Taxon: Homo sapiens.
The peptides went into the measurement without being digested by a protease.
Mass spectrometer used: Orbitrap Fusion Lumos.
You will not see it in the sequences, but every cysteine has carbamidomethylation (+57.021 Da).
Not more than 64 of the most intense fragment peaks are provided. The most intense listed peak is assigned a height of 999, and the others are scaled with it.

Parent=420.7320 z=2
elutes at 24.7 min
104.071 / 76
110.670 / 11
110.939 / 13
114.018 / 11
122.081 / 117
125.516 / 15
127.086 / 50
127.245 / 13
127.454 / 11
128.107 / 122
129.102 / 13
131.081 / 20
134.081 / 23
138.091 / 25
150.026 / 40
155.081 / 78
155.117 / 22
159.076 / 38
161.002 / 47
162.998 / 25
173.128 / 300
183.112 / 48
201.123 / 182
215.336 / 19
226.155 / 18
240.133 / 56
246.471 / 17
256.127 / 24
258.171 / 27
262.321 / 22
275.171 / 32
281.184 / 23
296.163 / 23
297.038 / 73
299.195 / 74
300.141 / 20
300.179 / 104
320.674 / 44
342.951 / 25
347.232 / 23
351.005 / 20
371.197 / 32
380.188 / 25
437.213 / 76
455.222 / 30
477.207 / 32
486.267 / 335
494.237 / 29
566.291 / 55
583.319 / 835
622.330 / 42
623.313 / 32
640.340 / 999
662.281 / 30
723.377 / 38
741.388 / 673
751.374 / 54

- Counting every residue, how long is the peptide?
  The peptide is 9 residues long.

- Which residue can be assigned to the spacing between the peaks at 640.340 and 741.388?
  The distance between the peaks is 101.048, which fits the residue mass of threonine (T), 101.048.

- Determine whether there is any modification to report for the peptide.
  None to report.

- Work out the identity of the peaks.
  y3+ 275.171, y5+ 486.267, y6+ 583.319, y7+ 640.340, y7++ 320.674, y8+ 741.388, y8++ 371.197, b2+ 201.123, b6+ 566.291, y1-H2O+ 129.102, y7-NH3+ 623.313, y8-H2O+ 723.377, b2-H2O+ 183.112, b3-H2O+ 240.133, a2+ 173.128, internal GP-CO 127.086, internal TG-CO 131.081, internal GP 155.081, internal TG 159.076, internal TGP 256.127, internal PPNAG 437.213

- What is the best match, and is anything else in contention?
  VTGPPNAGK
Estimated confidence: secure, 99%

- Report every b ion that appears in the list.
  b2 and b6.

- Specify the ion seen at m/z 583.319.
  It is y6+ at m/z 583.319: the last 6 residues (PPNAGK), charge 1+.

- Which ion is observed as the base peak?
  The signal at m/z 640.340 corresponds to y7+, namely the last 7 residues (GPPNAGK), charge 1+.

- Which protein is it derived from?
  5-taurinomethyluridine-[tRNA] synthase subunit GTPB3, mitochondrial (GTPBP3, Q969Y2), residues 254 to 262.